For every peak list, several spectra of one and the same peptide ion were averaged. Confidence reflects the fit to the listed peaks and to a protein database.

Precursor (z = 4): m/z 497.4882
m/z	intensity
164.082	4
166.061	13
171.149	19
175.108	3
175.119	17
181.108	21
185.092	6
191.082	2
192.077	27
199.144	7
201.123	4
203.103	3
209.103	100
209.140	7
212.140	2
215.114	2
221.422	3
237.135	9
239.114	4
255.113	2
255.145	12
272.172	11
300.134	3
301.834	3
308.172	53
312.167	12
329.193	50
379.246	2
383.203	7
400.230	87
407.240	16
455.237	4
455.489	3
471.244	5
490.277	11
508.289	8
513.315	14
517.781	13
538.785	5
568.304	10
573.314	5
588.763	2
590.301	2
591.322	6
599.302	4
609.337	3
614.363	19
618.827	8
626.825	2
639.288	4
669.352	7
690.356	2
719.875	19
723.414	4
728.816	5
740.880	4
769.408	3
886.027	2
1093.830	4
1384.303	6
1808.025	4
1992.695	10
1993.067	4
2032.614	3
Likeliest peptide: HAH[Phospho]VVT[Phospho]TTTHKTLAGPR
Match confidence: 35%
Other possibilities: HAH[Phospho]VVTT[Phospho]TTHKTLAGPR [20%]; HAH[Phospho]VVTTTT[Phospho]HKTLAGPR [20%]; HAH[Phospho]VVTTT[Phospho]THKTLAGPR [20%]
From protein: Serine hydroxymethyltransferase (glyA, P0A825)
Fragment assignments under the best match:
171.149  int VV-CO
175.108  int TT-CO
175.119  y1
181.108  a2
185.092  int TT-H2O
199.144  int VV
203.103  int TT
209.103  b2
239.114  int TH
255.145  y2-NH3
272.172  y2
312.167  y3-NH3
329.193  y3
383.203  y4-NH3
400.230  y4
513.315  y5
614.363  y6
728.816  b12-H2O++

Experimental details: In terms of species, the sample is from Escherichia coli. Fragmentation was carried out by HCD.